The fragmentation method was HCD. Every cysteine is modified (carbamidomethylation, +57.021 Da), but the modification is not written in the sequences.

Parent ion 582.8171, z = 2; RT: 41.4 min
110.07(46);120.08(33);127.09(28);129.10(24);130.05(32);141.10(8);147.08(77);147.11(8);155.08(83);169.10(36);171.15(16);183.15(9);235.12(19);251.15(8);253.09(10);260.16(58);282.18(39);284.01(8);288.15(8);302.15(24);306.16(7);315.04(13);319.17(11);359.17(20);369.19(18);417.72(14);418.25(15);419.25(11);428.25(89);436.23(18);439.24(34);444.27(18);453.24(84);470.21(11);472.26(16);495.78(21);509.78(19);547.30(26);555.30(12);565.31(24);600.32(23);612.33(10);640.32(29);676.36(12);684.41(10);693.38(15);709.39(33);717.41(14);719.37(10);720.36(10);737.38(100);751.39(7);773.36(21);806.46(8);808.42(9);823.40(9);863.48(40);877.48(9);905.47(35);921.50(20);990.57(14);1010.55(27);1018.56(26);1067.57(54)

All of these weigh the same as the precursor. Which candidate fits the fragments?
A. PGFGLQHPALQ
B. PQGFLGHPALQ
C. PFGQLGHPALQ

Answer: A (PGFGLQHPALQ).

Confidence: firm, 99%
What each peak is: {"110.07": "H immonium", "120.08": "F immonium", "127.09": "a2", "130.05": "y1-NH3", "141.10": "internal-PA-CO", "147.08": "y1", "155.08": "b2", "169.10": "internal-PA", "235.12": "internal-HP", "260.16": "y2", "282.18": "internal-PAL", "302.15": "b3", "306.16": "internal-HPA", "359.17": "b4", "369.19": "b7^2+", "417.72": "b8^2+", "419.25": "internal-HPAL", "428.25": "y4", "436.23": "internal-GLQH", "453.24": "b9^2+", "472.26": "b5", "509.78": "b10^2+", "565.31": "y5", "600.32": "b6", "693.38": "y6", "709.39": "a7", "719.37": "b7-H2O", "720.36": "b7-NH3", "737.38": "b7", "806.46": "y7", "863.48": "y8", "877.48": "a9", "905.47": "b9", "1010.55": "y9", "1018.56": "b10", "1067.57": "y10"}